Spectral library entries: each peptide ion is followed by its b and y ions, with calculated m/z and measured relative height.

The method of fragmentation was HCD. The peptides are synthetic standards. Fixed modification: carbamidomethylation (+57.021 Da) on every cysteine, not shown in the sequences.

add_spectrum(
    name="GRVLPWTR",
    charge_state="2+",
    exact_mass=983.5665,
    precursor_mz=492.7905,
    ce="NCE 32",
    masses=[175.119,214.130,262.171,276.167,280.153,313.198,336.695,426.282,462.246,464.280,523.335,559.299,672.383,709.414,771.451,810.462],
    heights=[0.690,0.240,0.090,0.080,0.130,0.070,0.020,0.360,0.070,0.070,0.050,1.000,0.480,0.400,0.580,0.230],
    assignment=["y1","b2","b5^2+","y2","y4^2+","b3","y5^2+","b4","y3","y7^2+","b5","y4","y5","b6","y6","b7"]
)

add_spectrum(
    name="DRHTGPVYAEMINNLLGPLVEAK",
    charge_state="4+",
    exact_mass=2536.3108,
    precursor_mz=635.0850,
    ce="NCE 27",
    masses=[147.113,218.150,328.703,347.193,357.213,382.196,413.755,446.261,457.556,463.728,495.570,499.246,533.584,559.345,563.767,571.279,629.288,656.398,685.830,713.419,742.851,763.385,799.873,826.503,856.415,912.957,926.448,939.587,941.467,997.485,1053.630,1126.528,1167.673,1257.568],
    heights=[0.020,0.020,0.120,0.040,0.040,0.070,0.040,0.040,0.030,0.050,0.020,0.050,0.240,0.030,0.370,0.100,0.480,0.240,0.270,0.900,0.400,0.040,1.000,0.880,0.320,0.020,0.030,0.040,0.020,0.020,0.030,0.030,0.020,0.030],
    assignment=["y1","y2","y6^2+","y3","y7^2+","b7^2+","y8^2+","y4","b12^3+","b8^2+","b13^3+","b9^2+","b14^3+","y5","b10^2+","b15^3+","b11^2+","y6","b12^2+","y7","b13^2+","b7","b14^2+","y8","b15^2+","b16^2+","b8","y9","b17^2+","b9","y10","b10","y11","b11"]
)

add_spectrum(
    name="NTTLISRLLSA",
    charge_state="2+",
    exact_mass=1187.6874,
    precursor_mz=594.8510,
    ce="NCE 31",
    masses=[177.087,216.098,290.171,317.146,393.727,430.230,450.269,559.356,646.388,759.472,786.447,872.556,899.531,973.604,1012.615],
    heights=[0.470,0.720,0.040,0.120,0.190,0.080,0.030,0.140,0.740,1.000,0.130,0.760,0.270,0.840,0.290],
    assignment=["y2","b2","y3","b3","b7^2+","b4","b8^2+","y5","y6","y7","b7","y8","b8","y9","b9"]
)

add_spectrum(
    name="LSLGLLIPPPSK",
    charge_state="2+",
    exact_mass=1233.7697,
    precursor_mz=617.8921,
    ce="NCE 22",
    masses=[201.123,314.207,331.198,371.229,428.250,484.313,517.834,525.303,561.350,597.397,638.387,710.481,751.471,807.534,864.555,921.577,1034.661,1121.693],
    heights=[0.060,0.010,0.030,0.080,0.060,0.140,0.080,1.000,0.010,0.210,0.280,0.200,0.210,0.010,0.040,0.100,0.030,0.010],
    assignment=["b2","b3","y3","b4","y4","b5","y10^2+","y5","y11^2+","b6","y6","b7","y7","b8","y8","y9","y10","y11"]
)

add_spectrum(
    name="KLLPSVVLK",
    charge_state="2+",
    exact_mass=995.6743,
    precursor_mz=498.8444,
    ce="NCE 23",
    masses=[147.113,242.186,260.197,321.713,355.270,359.265,369.250,378.255,545.366,638.424,642.419,737.492,755.503,850.576,868.587],
    heights=[0.130,0.220,0.110,0.010,0.300,0.030,0.020,0.030,0.030,0.070,1.000,0.180,0.940,0.200,0.820],
    assignment=["y1","b2","y2","y6^2+","b3","y3","b7^2+","y7^2+","y5","b6","y6","b7","y7","b8","y8"]
)

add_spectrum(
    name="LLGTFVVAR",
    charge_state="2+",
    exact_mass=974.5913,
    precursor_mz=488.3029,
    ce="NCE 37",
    masses=[175.119,227.175,246.156,284.197,345.224,444.293,591.361,692.409,749.430,862.515],
    heights=[0.140,0.120,0.040,0.020,0.090,0.140,0.170,0.090,1.000,0.200],
    assignment=["y1","b2","y2","b3","y3","y4","y5","y6","y7","y8"]
)

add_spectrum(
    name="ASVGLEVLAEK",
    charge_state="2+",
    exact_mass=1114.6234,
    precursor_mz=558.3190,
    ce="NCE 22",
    masses=[147.113,159.076,258.145,276.155,315.166,347.193,401.239,428.250,460.277,479.284,522.800,557.293,559.345,656.361,688.388,769.445,801.472,840.483,858.493,957.562,969.525,1044.594],
    heights=[0.050,0.160,0.080,0.060,0.120,0.170,0.020,0.120,0.110,0.890,0.120,0.050,0.160,0.040,0.420,0.050,0.190,0.030,1.000,0.200,0.030,0.020],
    assignment=["y1","b2","b3","y2","b4","y3","y7^2+","b5","y4","y9^2+","y10^2+","b6","y5","b7","y6","b8","y7","b9","y8","y9","b10","y10"]
)

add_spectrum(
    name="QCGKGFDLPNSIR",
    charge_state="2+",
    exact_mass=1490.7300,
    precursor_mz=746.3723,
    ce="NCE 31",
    masses=[175.119,288.203,289.096,346.118,375.235,489.278,573.817,586.331,602.328,678.303,682.343,699.415,793.330,814.442,906.414,961.510,1018.532,1146.627,1203.648],
    heights=[0.580,0.040,0.170,0.070,0.050,0.050,0.080,0.790,0.150,0.040,0.250,0.900,0.040,0.300,0.050,0.220,1.000,0.060,0.300],
    assignment=["y1","y2","b2","b3","y3","y4","y10^2+","y5","y11^2+","b6","y12^2+","y6","b7","y7","b8","y8","y9","y10","y11"]
)

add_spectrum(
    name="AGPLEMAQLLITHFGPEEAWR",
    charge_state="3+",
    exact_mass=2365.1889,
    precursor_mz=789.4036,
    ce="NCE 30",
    masses=[129.066,175.119,226.119,339.203,361.198,394.190,432.235,468.245,561.278,564.765,599.286,615.289,670.323,671.831,728.373,784.915,787.373,790.419,798.381,844.395,848.944,884.462,911.466,949.983,991.463,1014.504,1024.550,1071.046,1119.572,1128.522,1229.570,1342.654,1455.738],
    heights=[0.053,0.116,0.474,0.126,0.021,0.011,0.105,0.147,0.095,0.200,0.074,0.147,0.063,0.211,0.316,0.221,0.232,0.042,0.011,0.769,0.211,0.758,0.053,0.937,0.642,1.000,0.042,0.389,0.053,0.368,0.526,0.274,0.116],
    assignment=["b2","y1","b3","b4","y2","y6^2+","y3","b5","y4","y9^2+","b6","y10^2+","b7","y11^2+","y12^2+","y13^2+","y6","b15^2+","b8","y7","y14^2+","y15^2+","b9","y16^2+","y8","y17^2+","b10","y18^2+","y19^2+","y9","y10","y11","y12"]
)

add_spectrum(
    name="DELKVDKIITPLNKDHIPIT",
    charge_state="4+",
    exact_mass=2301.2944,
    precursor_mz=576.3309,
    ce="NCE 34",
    masses=[120.066,233.150,245.077,330.202,358.161,385.892,412.237,414.727,418.243,443.286,471.269,486.256,527.811,573.333,574.327,574.993,578.335,585.324,606.356,620.679,624.851,626.861,649.054,658.374,681.393,683.403,686.749,690.725,700.351,728.419,804.472,823.467,828.446,861.985,930.515,937.510,941.530,973.078,987.057,1054.614,1147.647,1155.662],
    heights=[1.000,0.100,0.690,0.560,0.150,0.010,0.020,0.020,0.050,0.030,0.210,0.050,0.160,0.020,0.110,0.020,0.260,0.150,0.020,0.430,0.070,0.070,0.430,0.550,0.130,0.040,0.010,0.100,0.150,0.050,0.010,0.010,0.140,0.020,0.080,0.020,0.100,0.010,0.030,0.040,0.010,0.050],
    assignment=["y1","y2","b2","y3","b3","b10^3+","y7^2+","b7^2+","b11^3+","y4","b8^2+","b4","b9^2+","y15^3+","y10^2+","b15^3+","b10^2+","b5","y16^3+","b16^3+","y11^2+","b11^2+","y17^3+","b17^3+","y12^2+","b12^2+","y18^3+","b18^3+","b6","b19^3+","b14^2+","y7","b7","b15^2+","b16^2+","y8","b8","y17^2+","b17^2+","b9","y10","b10"]
)